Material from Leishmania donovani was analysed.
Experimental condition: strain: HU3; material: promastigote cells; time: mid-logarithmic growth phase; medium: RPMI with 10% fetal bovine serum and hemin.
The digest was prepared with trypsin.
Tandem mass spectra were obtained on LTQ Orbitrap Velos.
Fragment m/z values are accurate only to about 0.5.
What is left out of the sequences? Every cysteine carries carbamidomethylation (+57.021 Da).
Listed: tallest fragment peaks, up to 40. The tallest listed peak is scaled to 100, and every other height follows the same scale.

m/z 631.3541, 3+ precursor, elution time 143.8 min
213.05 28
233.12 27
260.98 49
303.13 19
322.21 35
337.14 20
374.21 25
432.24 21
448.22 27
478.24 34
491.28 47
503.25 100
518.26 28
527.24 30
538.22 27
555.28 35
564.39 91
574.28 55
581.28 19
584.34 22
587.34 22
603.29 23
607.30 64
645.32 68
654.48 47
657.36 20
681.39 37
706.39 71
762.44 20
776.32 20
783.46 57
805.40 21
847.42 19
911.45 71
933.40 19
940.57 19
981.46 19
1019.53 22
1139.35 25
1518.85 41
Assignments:
303.13 y2 +QR
432.24 y3 +E
503.25 y4 +A
574.28 y5 +A
645.32 y6 +A
981.46 y10
491.28 y10(2+)
555.28 y11(2+) +Q
1518.85 y15
374.21 b3 +LFL
584.34 b5 +PI
783.46 b7 +AQ
911.45 b8 +Q
233.12 a2
ID: LFLPIAQQPPAAAAAEQR - near certain, 99%
Modifications: none
Molecular formula: C86H138N24O24
Error: +4.7 ppm
Matched intensity: 42%
Backbone bonds with an ion: 9 of 17
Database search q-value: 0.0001
Measured neutral mass: 1891.040 Da
Residues whose order the peaks leave open: L1-L3, P4-I5, A6-Q7, P9-A12, Q17-R18